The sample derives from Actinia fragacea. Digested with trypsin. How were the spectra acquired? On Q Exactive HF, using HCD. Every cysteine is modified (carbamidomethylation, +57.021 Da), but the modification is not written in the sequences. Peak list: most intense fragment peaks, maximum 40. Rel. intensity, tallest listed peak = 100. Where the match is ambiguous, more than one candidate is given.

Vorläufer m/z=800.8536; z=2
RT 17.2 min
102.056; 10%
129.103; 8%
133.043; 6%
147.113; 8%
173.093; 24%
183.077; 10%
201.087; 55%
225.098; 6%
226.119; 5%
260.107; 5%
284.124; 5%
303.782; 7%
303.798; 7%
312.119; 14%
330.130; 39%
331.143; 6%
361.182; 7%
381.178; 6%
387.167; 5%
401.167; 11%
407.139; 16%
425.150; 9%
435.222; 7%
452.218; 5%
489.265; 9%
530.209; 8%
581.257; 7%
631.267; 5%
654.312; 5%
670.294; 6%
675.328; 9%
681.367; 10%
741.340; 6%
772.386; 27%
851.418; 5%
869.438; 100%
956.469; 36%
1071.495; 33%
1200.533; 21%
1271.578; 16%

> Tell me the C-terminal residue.
Lysine [K].

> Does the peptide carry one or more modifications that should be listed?
No, nothing to report.

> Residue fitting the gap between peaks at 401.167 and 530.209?
Spacing 129.042 -> glutamate (E), residue mass 129.043.

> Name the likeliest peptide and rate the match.
AEEAEDSPPGEAEAAK
P(correct): 0.99

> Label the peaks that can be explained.
y1+ (147.113) | y5+ (489.265) | y7+ (675.328) | y8+ (772.386) | y9+ (869.438) | y9++ (435.222) | y10+ (956.469) | y11+ (1071.495) | y12+ (1200.533) | y13+ (1271.578) | b2+ (201.087) | b3+ (330.130) | b4+ (401.167) | b5+ (530.209) | y1-H2O+ (129.103) | b2-H2O+ (183.077) | b3-H2O+ (312.119) | a2+ (173.093) | internal PGE (284.124) | internal PPGE (381.178) | internal PPGEA (452.218) | internal PPGEAE (581.257) | immonium E (102.056)

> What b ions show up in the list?
b2, b3, b4 and b5.

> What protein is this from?
histone deacetylase (LOC116288839, A0A6P8HG31, Actinia tenebrosa), residues 588 to 603.

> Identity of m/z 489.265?
The peak at m/z 489.265 belongs to y5+, i.e. the last 5 residues (AEAAK), charge 1+.

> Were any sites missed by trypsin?
Zero.